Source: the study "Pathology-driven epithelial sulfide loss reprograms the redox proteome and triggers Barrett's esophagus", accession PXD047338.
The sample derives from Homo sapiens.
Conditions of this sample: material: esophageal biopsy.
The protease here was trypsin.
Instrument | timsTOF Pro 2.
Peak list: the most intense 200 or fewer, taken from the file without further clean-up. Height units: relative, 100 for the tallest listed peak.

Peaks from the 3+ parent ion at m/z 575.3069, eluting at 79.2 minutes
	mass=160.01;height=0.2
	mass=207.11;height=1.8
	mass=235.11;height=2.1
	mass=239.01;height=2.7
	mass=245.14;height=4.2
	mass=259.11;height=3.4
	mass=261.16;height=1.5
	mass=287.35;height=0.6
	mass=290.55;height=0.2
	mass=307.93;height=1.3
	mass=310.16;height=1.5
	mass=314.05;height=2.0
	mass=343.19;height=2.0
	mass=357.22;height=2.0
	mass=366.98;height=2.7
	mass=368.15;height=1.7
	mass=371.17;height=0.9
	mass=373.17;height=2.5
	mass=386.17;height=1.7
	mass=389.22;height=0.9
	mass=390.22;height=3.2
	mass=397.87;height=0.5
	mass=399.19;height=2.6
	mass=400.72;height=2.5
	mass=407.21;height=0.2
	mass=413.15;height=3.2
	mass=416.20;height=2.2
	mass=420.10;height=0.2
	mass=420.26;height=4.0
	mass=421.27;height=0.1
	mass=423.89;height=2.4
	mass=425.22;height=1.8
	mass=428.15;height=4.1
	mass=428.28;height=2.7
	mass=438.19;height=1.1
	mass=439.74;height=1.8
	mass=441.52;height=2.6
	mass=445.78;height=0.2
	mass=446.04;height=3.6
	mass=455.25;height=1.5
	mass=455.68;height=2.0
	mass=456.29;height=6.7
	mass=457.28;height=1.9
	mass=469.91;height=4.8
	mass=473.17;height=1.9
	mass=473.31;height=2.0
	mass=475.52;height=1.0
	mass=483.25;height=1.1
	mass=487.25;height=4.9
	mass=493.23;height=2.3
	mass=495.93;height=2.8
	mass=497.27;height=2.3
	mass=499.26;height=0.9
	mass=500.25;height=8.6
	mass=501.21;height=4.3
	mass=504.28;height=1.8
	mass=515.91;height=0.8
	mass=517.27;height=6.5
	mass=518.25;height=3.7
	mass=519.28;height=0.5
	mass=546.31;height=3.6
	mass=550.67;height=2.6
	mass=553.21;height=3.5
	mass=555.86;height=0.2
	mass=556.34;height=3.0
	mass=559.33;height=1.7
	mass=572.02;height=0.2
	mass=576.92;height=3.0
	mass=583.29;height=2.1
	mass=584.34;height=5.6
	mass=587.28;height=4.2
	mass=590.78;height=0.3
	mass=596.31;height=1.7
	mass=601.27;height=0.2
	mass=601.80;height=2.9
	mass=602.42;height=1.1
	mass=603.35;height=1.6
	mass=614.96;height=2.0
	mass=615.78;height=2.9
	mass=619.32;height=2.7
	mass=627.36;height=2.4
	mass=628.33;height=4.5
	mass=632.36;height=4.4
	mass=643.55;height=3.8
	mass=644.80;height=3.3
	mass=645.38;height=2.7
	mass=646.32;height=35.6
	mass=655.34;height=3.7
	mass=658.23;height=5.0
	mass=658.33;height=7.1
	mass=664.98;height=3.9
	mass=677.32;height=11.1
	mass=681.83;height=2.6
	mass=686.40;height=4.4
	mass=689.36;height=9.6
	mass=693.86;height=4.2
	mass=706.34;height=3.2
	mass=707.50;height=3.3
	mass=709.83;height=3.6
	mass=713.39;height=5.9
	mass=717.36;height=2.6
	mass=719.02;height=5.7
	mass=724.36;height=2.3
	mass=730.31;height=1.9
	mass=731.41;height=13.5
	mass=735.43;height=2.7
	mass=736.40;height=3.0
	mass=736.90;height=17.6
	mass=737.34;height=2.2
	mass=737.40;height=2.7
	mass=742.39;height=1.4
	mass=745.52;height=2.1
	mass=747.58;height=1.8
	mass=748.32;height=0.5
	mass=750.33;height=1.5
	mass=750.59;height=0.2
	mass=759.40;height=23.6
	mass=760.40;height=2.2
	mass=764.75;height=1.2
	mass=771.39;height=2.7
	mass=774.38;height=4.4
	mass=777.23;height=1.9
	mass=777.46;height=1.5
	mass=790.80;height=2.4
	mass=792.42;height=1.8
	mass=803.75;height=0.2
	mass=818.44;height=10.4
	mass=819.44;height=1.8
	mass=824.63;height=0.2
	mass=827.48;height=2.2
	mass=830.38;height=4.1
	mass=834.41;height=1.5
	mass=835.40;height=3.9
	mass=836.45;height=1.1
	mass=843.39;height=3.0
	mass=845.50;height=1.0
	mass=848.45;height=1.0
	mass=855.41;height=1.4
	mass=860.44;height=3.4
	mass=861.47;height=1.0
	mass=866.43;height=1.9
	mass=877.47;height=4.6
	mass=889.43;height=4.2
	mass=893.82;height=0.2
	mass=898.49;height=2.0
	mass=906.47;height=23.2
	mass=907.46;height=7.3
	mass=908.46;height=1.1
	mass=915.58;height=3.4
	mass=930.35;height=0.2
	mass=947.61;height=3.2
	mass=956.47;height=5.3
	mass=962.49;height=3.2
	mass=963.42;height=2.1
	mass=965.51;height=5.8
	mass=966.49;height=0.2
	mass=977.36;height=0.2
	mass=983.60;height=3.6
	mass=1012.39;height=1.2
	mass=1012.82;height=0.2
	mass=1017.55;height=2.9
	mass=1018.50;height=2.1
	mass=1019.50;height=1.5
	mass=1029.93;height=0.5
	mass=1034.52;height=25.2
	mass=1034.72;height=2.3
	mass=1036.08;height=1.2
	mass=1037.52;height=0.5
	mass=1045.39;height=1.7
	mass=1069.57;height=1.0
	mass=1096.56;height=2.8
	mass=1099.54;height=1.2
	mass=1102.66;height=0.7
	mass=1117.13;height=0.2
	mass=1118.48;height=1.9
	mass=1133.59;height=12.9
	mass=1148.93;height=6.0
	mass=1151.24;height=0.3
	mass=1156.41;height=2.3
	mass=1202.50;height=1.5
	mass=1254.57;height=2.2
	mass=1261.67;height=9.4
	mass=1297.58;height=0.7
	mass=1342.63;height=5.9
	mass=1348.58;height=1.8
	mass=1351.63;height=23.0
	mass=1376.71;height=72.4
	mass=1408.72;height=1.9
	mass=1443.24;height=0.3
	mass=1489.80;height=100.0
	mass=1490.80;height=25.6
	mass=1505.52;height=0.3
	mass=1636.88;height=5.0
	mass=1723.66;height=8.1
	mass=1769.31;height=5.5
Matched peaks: 389.22 (y3); 517.27 (y4); 646.32 (y5); 759.40 (y6); 906.47 (y7); 1034.52 (y8); 1133.59 (y9); 1261.67 (y10); 1376.71 (y11); 1489.80 (y12); 1636.88 (y13); 235.11 (b2); 818.44 (b7); 965.51 (b8); 483.25 (b8^2); 499.26 (y4-H2O); 500.25 (y4-NH3); 889.43 (y7-NH3); 736.40 (y12-H2O^2); 736.90 (y12-NH3^2); 400.72 (b7-H2O^2); 207.11 (a2); 368.15 (int(EQQ-H2O)); 371.17 (int(QQN)); 386.17 (int(EQQ)); 504.28 (int(FIDK)); 737.40 (y12-NH3^2+i); 760.40 (y6+i); 819.44 (b7+i); 1490.80 (y12+i)
Hits:
1. SFIDKVQFLEQQNK: near certain, 99%
Mods: none
Formula: C78H122N20O24
Theoretical neutral mass: 1722.8941 Da
Mass error: +2.8 ppm
Bond coverage: 11 of 13
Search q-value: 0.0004
From protein: Keratin, type II cytoskeletal 4 (KRT4, P19013)
Precursor neutral mass: 1722.899 Da
Order not shown by the fragments: Q12-K14